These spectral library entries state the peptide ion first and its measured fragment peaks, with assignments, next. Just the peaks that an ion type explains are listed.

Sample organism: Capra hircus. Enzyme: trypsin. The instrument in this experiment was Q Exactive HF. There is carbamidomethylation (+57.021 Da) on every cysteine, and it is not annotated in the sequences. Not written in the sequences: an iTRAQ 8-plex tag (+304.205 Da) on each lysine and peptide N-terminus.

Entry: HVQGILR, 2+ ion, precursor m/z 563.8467
<peaks>
110.071 (81%) <H immonium>
158.093 (16%) <y1-NH3>
175.119 (100%) <y1>
271.176 (34%) <y2-NH3>
299.173 (17%) <QGI internal>
363.712 (41%) <b4++>
414.272 (32%) <a1>
442.268 (57%) <b1>
569.340 (15%) <y5-NH3>
586.368 (36%) <y5>
685.435 (72%) <y6>
726.416 (18%) <b4>
</peaks>
Match probability: 90%